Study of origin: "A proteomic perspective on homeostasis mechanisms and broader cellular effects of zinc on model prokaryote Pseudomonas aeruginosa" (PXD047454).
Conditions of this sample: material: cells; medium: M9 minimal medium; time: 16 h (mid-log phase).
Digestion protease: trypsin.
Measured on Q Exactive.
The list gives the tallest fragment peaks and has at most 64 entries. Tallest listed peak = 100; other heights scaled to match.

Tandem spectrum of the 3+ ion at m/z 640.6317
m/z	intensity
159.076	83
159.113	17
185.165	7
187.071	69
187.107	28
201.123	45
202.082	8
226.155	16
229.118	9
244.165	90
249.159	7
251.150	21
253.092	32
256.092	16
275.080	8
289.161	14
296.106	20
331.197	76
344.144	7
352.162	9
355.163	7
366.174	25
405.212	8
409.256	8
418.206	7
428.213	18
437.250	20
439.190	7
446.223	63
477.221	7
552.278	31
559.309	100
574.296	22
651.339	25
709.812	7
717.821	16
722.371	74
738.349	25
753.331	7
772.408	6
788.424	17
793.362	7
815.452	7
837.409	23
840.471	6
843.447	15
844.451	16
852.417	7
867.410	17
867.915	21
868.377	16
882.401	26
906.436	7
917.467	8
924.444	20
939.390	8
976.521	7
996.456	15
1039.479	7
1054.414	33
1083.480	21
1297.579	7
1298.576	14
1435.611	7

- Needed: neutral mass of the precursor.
  The neutral mass is 1918.873 Da, from (m/z − 1.00728) × 3.

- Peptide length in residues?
  It contains 17 residues.

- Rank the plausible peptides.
  1) GESVLHDVSNC(cam)YIDSPK (0.99)

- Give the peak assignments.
  159.076 a_2, 159.113 SV-28 internal, 187.071 b_2, 187.107 SV internal, 201.123 ID-28 internal, 202.082 SN internal, 226.155 y_2-18, 229.118 ID internal, 244.165 y_2, 251.150 LH internal, 253.092 HD internal, 256.092 b_3-18, 275.080 NC(cam) internal, 331.197 y_3, 352.162 HDV internal, 355.163 b_4-18, 366.174 LHD internal, 428.213 y_4-18, 437.250 SVLH internal, 439.190 HDVS internal, 446.223 y_4, 559.309 y_5, 717.821 y_12^2, 722.371 y_6, 738.349 b_7, 837.409 b_8, 867.410 y_15^2, 867.915 y_15^2 M+1, 882.401 y_7, 906.436 b_9-18, 924.444 b_9, 996.456 y_8, 1083.480 y_9, 1297.579 y_11